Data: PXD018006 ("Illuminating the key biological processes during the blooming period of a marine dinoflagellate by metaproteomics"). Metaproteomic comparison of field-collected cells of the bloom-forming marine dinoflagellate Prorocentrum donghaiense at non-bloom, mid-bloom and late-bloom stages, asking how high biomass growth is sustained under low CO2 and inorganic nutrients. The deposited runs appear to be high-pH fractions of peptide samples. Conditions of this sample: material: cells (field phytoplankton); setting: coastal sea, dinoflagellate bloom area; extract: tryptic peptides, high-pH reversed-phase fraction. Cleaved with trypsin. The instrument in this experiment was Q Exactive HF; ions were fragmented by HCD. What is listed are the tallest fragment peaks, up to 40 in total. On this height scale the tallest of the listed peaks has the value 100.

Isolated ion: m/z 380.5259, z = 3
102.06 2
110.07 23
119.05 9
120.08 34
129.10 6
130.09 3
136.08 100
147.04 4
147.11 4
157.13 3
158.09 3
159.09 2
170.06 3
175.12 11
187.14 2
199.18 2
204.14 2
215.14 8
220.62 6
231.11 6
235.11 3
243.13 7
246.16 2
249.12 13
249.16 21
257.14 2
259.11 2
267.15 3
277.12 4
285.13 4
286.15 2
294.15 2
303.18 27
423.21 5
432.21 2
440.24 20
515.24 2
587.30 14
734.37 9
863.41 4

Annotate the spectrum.
102.06: immonium E
110.07: immonium H
120.08: immonium F
136.08: immonium Y
158.09: y1-NH3
175.12: y1
215.14: internal IE-CO
220.62: y4^2
243.13: internal IE
246.16: y2
249.12: internal EF-CO
249.16: a2
257.14: internal FH-CO
259.11: internal EF-H2O
277.12: internal EF
285.13: internal FH
294.15: y5^2
303.18: y3
423.21: y4-NH3
432.21: internal FFH
440.24: y4
587.30: y5
734.37: y6
863.41: y7

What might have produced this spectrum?
1. YIEFFHGAR	99%

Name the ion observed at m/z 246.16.
The annotation at m/z 246.16 is y2, which stands for the last 2 residues (AR), charge 1+.

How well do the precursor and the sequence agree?
The calculated value is m/z 380.5259, and the resulting error is -0.1 ppm.